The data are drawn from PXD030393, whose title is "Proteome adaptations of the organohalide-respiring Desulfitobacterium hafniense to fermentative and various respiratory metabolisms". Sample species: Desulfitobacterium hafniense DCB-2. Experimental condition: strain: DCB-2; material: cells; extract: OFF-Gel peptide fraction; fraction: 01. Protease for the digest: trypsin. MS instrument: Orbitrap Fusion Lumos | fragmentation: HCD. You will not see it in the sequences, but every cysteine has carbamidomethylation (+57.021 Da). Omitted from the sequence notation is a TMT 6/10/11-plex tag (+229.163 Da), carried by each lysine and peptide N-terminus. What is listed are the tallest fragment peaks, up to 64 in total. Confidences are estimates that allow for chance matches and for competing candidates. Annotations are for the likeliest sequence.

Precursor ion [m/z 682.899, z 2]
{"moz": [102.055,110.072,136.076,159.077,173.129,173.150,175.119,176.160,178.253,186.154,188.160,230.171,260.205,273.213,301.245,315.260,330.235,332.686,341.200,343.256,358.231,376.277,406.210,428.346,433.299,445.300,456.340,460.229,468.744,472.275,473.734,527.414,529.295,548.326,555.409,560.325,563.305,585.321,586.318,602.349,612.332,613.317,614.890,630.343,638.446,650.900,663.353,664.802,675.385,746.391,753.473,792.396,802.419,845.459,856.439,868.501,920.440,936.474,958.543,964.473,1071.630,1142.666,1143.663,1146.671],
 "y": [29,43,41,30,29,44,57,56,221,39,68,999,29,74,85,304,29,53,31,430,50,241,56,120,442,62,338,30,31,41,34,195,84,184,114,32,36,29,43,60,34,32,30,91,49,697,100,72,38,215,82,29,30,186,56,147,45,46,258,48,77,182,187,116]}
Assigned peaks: 376.277 -> y1; 433.299 -> y2; 548.326 -> y3; 663.353 -> y4; 343.256 -> b1; 456.340 -> b2; 555.409 -> b3; 746.391 -> y5-CH4SO; 845.459 -> y6-CH4SO; 958.543 -> y7-CH4SO; 638.446 -> b4-CH4SO; 753.473 -> b5-CH4SO; 868.501 -> b6-CH4SO; 315.260 -> a1; 428.346 -> a2; 527.414 -> a3; 650.900 -> precursor-CH4SO++; 230.171 -> cleaved tag
Peptide: IIVM(+15.99)DDGK
Estimated confidence: 99%
PTMs: oxidation on M4
Elemental formula: C54[13C]8H107N11[15N]2O18S
Calculated monoisotopic mass: 1363.7787 Da
Matched intensity: 66%
Backbone bonds with an ion: 7 of 7
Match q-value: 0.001
Protein match: ABC transporter related (Dhaf_2245, B8FSR5)
Observed mass: 1363.783 Da